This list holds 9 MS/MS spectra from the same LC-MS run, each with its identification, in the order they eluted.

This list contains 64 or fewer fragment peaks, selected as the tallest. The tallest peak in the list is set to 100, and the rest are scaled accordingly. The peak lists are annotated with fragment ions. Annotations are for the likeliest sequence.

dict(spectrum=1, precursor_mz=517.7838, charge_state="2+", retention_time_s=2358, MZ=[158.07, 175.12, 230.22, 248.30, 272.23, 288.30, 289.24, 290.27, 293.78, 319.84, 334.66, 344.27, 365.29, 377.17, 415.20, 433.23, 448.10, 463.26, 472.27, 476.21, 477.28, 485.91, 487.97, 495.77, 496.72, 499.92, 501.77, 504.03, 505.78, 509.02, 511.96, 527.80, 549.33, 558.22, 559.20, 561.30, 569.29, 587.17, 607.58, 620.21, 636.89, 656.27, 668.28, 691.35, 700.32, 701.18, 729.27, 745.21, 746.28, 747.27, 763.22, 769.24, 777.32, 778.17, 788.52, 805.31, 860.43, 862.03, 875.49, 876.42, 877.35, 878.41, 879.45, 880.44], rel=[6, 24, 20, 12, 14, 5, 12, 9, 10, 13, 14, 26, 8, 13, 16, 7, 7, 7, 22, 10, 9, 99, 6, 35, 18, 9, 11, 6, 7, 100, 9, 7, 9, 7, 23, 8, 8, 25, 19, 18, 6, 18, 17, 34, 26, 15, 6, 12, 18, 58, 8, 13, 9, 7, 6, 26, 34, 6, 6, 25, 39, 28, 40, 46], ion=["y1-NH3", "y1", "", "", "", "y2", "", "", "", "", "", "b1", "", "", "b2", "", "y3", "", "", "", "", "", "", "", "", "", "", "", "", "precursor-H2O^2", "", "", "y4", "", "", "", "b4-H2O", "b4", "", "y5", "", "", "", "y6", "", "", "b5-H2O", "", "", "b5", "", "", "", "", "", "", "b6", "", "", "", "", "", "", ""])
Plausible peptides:
1) [TMT6plex]-NAATC[Carbamidomethyl]IR (confidence 99%)
Elemental formula: C39[13C]4H76N13[15N]O13S | Source protein: Sperm-associated antigen 6 (PAPYR_1428, A0ABQ8USW8) | Precursor neutral mass: 1033.553 Da | Residues the ladder does not order: none

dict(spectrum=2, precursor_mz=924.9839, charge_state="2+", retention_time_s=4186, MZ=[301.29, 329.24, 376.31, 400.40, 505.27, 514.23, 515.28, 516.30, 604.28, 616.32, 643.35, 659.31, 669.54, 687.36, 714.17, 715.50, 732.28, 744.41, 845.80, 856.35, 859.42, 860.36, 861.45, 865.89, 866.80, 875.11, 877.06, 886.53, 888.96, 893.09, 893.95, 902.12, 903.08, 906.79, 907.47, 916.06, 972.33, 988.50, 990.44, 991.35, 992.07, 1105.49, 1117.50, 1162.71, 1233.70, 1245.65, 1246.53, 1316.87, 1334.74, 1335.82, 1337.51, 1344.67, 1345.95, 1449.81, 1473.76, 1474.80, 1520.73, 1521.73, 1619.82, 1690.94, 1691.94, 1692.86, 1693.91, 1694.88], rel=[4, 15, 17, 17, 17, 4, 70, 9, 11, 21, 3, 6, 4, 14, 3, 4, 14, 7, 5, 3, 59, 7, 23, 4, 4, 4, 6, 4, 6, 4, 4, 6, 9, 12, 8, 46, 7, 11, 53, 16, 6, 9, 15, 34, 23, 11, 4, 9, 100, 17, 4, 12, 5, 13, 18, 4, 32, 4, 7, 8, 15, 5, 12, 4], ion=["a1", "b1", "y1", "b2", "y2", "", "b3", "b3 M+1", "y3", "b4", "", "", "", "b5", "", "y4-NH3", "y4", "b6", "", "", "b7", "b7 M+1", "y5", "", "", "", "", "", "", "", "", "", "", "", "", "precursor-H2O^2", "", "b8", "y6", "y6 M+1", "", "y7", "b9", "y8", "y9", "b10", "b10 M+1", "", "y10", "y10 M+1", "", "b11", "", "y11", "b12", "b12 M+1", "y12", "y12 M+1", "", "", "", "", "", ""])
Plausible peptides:
1) [TMT6plex]-VADTAGDEEQVEK[TMT6plex] (confidence 99%)
Elemental formula: C72[13C]8H131N17[15N]2O30 | Source protein: Intraflagellar transport protein 57 (PAPYR_6447, A0ABQ8UKD1) | Precursor neutral mass: 1847.953 Da | Residues the ladder does not order: none

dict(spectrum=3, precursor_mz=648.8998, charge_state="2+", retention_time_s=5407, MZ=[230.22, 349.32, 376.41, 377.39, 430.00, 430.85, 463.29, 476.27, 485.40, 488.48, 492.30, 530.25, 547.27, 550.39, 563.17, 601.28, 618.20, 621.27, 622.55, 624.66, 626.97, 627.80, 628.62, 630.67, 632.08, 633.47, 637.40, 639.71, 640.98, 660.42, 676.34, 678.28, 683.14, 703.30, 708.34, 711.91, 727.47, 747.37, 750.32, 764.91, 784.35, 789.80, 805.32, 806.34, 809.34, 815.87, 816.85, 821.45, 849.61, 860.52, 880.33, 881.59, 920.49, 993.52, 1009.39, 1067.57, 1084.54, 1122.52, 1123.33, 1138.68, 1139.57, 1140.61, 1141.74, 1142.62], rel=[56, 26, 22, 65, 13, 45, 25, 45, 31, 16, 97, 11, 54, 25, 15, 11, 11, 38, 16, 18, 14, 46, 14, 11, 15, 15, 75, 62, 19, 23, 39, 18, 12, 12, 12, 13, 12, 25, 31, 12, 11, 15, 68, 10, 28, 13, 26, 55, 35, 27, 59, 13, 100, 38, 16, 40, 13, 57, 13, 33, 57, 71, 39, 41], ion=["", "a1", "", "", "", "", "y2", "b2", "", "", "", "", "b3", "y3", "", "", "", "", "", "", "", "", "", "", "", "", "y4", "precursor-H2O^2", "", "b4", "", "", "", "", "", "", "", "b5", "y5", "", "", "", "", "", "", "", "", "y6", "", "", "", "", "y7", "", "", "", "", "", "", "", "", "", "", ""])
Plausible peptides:
1) [TMT6plex]-FVALSSSK[TMT6plex] (confidence 99%)
Elemental formula: C54[13C]8H103N11[15N]2O16 | Source protein: CUE domain-containing protein (PAPYR_6616, A0ABQ8UIP9) | Precursor neutral mass: 1295.785 Da | Residues the ladder does not order: S7-K8

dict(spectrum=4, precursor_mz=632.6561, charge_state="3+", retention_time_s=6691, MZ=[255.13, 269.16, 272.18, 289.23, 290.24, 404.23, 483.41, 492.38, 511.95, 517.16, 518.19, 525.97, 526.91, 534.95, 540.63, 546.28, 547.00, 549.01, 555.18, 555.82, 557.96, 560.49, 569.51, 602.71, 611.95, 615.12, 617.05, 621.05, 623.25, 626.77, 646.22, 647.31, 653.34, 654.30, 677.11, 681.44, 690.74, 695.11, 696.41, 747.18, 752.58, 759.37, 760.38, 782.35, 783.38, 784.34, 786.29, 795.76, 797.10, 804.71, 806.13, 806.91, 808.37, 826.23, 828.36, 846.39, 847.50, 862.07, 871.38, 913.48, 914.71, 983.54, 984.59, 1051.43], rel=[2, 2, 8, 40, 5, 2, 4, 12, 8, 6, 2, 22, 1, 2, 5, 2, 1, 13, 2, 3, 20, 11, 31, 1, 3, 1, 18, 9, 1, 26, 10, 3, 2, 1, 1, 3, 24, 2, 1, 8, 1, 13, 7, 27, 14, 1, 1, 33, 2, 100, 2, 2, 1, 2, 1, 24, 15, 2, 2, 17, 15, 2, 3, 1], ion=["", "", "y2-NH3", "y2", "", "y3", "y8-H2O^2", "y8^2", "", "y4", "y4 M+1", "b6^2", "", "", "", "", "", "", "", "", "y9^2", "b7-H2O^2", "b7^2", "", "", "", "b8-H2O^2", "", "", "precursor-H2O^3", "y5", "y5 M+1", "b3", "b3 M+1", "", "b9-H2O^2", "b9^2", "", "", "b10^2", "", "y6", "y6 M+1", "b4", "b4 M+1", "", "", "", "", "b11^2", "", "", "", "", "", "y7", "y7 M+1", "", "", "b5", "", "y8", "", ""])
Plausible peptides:
1) [TMT6plex]-YFLEMHSLELDNR (confidence 99%)
Elemental formula: C82[13C]4H131N20[15N]O25S | Source protein: proteasome endopeptidase complex (PAPYR_6527, A0ABQ8UHD8) | Precursor neutral mass: 1894.946 Da | Residues the ladder does not order: Y1-L3, N12-R13

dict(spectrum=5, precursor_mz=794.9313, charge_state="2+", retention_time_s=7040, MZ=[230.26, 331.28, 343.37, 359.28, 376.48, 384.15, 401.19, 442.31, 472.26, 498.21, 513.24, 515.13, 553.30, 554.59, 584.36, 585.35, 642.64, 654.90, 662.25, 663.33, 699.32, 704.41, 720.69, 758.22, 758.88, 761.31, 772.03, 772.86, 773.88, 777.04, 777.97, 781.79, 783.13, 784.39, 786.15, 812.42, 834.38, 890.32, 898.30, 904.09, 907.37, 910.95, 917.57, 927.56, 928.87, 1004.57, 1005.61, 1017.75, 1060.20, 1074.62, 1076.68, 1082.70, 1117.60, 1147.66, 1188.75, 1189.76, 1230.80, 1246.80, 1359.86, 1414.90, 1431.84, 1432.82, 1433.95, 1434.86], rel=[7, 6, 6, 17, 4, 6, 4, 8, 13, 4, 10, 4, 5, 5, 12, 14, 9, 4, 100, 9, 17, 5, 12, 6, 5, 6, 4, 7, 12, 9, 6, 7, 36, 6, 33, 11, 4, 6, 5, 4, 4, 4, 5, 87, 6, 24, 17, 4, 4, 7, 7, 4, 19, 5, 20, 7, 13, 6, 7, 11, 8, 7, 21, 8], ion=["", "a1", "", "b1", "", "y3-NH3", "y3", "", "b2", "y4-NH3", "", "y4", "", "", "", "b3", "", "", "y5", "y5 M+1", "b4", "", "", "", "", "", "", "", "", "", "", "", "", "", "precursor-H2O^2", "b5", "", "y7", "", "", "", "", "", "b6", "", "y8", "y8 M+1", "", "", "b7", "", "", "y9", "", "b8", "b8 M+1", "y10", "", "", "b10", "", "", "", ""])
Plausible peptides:
1) [TMT6plex]-EIINIDFNPER (confidence 99%)
Elemental formula: C68[13C]4H114N17[15N]O22 | Source protein: Elongator complex protein 1 (PAPYR_4137, A0ABQ8UKK3) | Precursor neutral mass: 1587.848 Da | Residues the ladder does not order: P9-E10

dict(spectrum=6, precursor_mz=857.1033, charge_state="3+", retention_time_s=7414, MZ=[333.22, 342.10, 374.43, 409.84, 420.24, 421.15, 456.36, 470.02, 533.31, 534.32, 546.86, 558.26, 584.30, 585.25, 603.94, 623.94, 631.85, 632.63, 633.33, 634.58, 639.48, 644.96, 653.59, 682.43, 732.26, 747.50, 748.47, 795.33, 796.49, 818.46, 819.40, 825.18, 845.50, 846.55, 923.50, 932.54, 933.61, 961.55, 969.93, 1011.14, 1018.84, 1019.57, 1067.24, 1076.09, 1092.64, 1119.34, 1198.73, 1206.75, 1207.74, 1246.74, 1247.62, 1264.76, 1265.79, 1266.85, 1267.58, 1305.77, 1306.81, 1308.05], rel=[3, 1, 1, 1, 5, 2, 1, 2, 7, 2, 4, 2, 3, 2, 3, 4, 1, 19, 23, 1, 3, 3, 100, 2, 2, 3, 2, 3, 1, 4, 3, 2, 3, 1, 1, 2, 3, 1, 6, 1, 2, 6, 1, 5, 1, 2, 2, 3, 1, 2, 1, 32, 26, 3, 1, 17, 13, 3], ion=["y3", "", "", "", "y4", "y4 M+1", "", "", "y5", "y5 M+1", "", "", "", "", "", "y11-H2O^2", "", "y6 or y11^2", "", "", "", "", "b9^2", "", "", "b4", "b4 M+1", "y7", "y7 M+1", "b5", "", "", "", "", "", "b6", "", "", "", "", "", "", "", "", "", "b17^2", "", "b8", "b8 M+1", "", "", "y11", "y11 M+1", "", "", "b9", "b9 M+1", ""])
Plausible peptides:
1) [TMT6plex]-LLQYANC[Carbamidomethyl]NVPDEQYVLSGTR (confidence 99%)
Elemental formula: C109[13C]4H178N29[15N]O36S | Source protein: Narbonolide/10-deoxymethynolide synthase PikA1 (PAPYR_8948, A0ABQ8U9J5) | Precursor neutral mass: 2568.288 Da | Residues the ladder does not order: L1-Y4, C7-N8, P10-Q13, Y14-V15, G18-R20

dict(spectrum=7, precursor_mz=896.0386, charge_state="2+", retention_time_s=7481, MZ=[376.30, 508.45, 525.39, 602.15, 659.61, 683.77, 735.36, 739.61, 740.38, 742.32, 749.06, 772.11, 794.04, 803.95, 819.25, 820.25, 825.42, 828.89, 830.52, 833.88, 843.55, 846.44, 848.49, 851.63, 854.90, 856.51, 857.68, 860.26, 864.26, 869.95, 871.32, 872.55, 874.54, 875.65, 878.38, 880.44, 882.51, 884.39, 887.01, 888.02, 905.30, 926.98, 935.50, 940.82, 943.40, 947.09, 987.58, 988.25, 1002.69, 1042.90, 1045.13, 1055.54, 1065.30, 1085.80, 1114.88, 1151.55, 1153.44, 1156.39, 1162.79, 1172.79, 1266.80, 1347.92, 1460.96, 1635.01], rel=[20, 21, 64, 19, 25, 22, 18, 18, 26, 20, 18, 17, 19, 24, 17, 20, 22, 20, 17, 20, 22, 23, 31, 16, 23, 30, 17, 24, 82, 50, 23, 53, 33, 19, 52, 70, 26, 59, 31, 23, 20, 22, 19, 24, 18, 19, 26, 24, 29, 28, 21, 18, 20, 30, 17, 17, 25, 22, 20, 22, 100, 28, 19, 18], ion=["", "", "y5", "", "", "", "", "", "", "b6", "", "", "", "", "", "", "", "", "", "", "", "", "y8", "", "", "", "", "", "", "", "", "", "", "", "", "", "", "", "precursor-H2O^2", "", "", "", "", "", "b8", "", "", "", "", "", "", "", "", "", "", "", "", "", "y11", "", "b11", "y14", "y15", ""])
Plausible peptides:
1) [TMT6plex]-TLGGALSNPLLPGPVR (confidence 85%)
Elemental formula: C78[13C]4H140N21[15N]O22 | Source protein: Transcription initiation factor TFIID subunit 2 (PAPYR_5401, A0ABQ8UNH6) | Precursor neutral mass: 1790.063 Da | Residues the ladder does not order: G3-A5, S7-N8, P9-L11, P12-R16

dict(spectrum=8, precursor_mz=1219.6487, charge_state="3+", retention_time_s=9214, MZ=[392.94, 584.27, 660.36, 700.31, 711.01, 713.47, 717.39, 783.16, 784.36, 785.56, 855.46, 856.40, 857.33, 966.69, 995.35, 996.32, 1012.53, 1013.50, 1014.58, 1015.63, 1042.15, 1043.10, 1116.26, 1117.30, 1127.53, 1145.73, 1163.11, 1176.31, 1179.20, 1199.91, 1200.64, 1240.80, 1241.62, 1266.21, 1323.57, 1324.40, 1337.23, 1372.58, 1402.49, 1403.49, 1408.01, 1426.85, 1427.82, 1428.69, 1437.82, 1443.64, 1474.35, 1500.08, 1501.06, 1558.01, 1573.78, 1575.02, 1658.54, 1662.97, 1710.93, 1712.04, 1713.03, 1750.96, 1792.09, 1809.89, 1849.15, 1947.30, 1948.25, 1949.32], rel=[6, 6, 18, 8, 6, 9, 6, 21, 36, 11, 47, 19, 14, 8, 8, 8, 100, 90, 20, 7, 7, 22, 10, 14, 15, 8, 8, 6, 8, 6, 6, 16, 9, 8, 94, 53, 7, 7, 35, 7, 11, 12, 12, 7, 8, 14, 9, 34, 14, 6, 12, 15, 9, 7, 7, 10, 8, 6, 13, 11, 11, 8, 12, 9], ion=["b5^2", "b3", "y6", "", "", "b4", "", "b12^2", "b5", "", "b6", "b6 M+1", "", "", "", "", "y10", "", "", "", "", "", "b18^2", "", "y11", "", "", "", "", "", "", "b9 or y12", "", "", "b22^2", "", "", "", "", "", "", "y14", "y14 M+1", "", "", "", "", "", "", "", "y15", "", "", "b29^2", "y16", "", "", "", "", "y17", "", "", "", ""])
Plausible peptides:
1) [TMT6plex]-IIQEAAPQC[Carbamidomethyl]PNLLAVVHFGELDPAAIPETGTR (confidence 90%)
Elemental formula: C160[13C]4H263N42[15N]O49S | Source protein: Long chain acyl-CoA synthetase 7 (PAPYR_4193, A0ABQ8UP42) | Precursor neutral mass: 3655.924 Da | Residues the ladder does not order: I1-Q3, P7-L12, L13-V15, G19-L21, P23-I26, P27-T29, G30-R32

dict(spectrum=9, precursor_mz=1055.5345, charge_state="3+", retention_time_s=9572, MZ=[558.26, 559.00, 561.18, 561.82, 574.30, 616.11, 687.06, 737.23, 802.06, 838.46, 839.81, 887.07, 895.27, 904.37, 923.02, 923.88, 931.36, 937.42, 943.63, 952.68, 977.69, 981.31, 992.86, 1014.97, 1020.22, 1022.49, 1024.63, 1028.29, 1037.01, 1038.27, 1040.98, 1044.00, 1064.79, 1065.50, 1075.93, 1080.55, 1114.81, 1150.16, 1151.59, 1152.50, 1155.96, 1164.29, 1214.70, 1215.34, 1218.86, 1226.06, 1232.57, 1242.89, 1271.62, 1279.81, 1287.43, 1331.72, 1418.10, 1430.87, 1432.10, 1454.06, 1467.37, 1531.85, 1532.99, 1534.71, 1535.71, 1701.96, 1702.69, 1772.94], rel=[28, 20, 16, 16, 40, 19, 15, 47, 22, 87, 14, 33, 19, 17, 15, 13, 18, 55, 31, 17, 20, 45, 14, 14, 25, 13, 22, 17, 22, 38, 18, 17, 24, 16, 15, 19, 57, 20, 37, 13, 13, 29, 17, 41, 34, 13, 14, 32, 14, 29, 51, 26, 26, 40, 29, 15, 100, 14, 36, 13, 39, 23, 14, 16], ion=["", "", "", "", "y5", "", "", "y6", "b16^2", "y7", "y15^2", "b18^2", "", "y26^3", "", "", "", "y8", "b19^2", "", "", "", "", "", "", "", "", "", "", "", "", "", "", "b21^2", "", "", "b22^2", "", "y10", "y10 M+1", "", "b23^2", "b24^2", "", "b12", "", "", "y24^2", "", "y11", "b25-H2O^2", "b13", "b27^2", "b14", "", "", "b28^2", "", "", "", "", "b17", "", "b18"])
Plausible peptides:
1) [Acetyl]-SDPLLLNDHGGGLVGDVALQDVVTYDQVGR (confidence 99%)
Elemental formula: C137H218N38O48 | Source protein: Transmembrane amino acid transporter (PAPYR_3020, A0ABQ8UTA3) | Precursor neutral mass: 3163.582 Da | Residues the ladder does not order: S1-L4, N7-G12, D26-Q27, G29-R30

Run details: In terms of species, the sample is from Paratrimastix pyriformis. The sample: material: cells; tmt channels: differential centrifugation subcellular fractions (LOPIT). The peptides result from digestion with trypsin. Instrument: Orbitrap Fusion, CID. The fragment scans are low resolution (about ±0.5 m/z).